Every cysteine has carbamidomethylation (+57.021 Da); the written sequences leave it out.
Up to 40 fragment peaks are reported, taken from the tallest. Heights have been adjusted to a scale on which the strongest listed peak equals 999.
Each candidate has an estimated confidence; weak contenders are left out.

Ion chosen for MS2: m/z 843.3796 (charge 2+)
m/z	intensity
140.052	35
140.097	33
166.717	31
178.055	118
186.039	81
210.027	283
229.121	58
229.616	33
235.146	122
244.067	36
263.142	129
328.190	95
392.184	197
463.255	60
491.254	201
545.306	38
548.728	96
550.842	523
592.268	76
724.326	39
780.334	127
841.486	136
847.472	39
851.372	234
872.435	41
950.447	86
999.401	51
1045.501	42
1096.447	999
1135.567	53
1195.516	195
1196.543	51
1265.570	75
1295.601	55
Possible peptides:
#1 YVEVVPCSTEEMSR, 90%
Modified residues: only the fixed ones
Calculated monoisotopic mass: 1684.7437 Da
Precursor mass error: +0.6 ppm
Backbone bonds with an ion: 5 of 13
Taxon: Homo sapiens
Neutral mass: 1684.745 Da
Residues the ladder does not order: Y1-V2, C7-R14
Peak labels:
1096.447	y_9
491.254	b_4
392.184	b_3
1195.516	y_10
263.142	b_2
235.146	a_2
548.728	y_9^2
328.190	internal VEV
463.255	a_4
229.121	internal VE
999.401	y_8

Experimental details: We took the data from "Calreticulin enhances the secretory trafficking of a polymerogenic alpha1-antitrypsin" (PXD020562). Source species: Homo sapiens. Enzyme used for proteolysis: trypsin. Fragmentation technique: HCD.